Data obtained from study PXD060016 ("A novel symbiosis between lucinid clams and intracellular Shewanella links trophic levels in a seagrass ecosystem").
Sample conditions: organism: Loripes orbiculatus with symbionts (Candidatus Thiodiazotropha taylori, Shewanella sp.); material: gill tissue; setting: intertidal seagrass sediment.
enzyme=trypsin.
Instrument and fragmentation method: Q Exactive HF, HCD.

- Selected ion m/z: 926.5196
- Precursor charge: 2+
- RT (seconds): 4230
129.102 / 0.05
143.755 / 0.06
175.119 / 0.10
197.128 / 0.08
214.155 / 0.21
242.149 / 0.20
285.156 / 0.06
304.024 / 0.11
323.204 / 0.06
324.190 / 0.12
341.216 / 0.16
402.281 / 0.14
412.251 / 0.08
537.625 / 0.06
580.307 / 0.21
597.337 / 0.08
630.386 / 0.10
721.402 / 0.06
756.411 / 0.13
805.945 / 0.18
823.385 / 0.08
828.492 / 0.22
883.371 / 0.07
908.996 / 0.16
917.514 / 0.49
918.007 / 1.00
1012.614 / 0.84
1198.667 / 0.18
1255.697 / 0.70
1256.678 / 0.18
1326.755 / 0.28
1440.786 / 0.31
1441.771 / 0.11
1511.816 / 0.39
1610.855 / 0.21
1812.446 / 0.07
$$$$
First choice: QIVANAGGEPSVVLDKVR (very strong, 99%)
Mods: none | Elemental formula: C80H138N24O26 | Calculated mass: 1851.0214 Da | Precursor mass error: +1.7 ppm | Intensity explained: 77% | Backbone bonds with an ion: 9 of 17 | Protein: Chaperonin GroEL (groL, A0A9E4NKE4) | Residues: 453-470 | Neutral mass: 1851.025 Da | Residues whose order the peaks leave open: Q1-I2, N5-A6, G8-E9, P10-V13, L14-D15, K16-V17
Peaks accounted for:
175.119: y1
402.281: y3
630.386: y5
1012.614: y9
1198.667: y11
1255.697: y12
1440.786: y14
1511.816: y15
756.411: y15 2+
805.945: y16 2+
242.149: b2
341.216: b3
412.251: b4
597.337: b6
323.204: b3-H2O
324.190: b3-NH3
580.307: b6-NH3
823.385: b9-NH3
214.155: a2
917.514: parent-H2O 2+
918.007: parent-NH3 2+
285.156: int(VAN)